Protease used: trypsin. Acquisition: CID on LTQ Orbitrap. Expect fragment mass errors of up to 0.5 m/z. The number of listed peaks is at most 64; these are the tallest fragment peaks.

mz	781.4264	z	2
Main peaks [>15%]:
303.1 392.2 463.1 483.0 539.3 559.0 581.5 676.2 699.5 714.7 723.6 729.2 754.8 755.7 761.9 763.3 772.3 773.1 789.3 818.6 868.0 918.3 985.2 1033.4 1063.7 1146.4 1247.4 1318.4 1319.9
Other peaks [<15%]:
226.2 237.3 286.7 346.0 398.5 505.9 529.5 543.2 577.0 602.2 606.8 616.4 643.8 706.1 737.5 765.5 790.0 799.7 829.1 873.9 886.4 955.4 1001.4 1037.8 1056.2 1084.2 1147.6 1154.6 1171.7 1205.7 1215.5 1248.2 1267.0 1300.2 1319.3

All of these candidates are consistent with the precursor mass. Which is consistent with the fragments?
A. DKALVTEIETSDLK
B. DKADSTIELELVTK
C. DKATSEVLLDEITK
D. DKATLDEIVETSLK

Option D: DKATLDEIVETSLK. Matched b and y ions per candidate: 3 for A, 4 for B, 4 for C and 15 for D.

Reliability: firm, 99%
Annotated peaks: 772.3 -> precursor-H2O^2, 1247.4 -> y11, 1318.4 -> y12, 918.3 -> y8, 723.6 -> y13^2, 1033.4 -> y9, 789.3 -> y7, 985.2 -> b9, 676.2 -> y6, 1146.4 -> y10, 577.0 -> y5, 1215.5 -> b11, 1319.3 -> y12 M+1